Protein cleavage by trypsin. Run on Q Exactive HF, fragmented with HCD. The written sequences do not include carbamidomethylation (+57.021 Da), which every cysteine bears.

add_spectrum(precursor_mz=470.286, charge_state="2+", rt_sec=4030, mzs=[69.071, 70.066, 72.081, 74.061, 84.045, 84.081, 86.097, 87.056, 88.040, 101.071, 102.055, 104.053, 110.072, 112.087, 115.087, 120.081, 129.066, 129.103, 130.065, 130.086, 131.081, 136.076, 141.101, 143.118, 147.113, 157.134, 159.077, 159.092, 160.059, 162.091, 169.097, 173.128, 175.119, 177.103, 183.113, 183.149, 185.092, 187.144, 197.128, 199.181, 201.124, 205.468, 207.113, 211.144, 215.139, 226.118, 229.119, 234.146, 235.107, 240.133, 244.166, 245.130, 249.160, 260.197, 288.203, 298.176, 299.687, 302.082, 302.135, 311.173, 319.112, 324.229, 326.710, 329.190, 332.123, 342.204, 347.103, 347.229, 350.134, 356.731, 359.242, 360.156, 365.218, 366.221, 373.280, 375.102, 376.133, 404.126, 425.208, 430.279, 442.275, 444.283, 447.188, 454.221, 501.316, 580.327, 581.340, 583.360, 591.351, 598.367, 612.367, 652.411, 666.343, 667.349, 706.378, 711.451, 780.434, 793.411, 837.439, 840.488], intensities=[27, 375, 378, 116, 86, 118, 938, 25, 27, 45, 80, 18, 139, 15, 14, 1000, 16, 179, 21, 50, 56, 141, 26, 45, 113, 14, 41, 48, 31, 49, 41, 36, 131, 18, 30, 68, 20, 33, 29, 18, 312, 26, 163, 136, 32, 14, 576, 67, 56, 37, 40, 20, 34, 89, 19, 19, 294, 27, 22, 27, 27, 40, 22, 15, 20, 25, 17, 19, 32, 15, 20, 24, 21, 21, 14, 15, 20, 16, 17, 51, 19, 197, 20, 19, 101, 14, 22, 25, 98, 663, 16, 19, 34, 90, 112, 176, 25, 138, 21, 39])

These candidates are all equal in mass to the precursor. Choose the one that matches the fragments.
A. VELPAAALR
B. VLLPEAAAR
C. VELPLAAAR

Candidate A: VELPAAALR.

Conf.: 99%
Peak annotations: 175.119 -> y1 | 288.203 -> y2 | 359.242 -> y3 | 430.279 -> y4 | 501.316 -> y5 | 598.367 -> y6 | 299.687 -> y6²⁺ | 711.451 -> y7 | 840.488 -> y8 | 229.119 -> b2 | 342.204 -> b3 | 201.124 -> a2 | 141.101 -> int. PA-CO | 169.097 -> int. PA | 183.149 -> int. LP-CO | 211.144 -> int. LP | 240.133 -> int. PAA | 311.173 -> int. PAAA | 70.066 -> P immonium | 72.081 -> V immonium | 84.045 -> E-H2O immonium | 86.097 -> L/I immonium | 102.055 -> E immonium | 112.087 -> R-NH3 immonium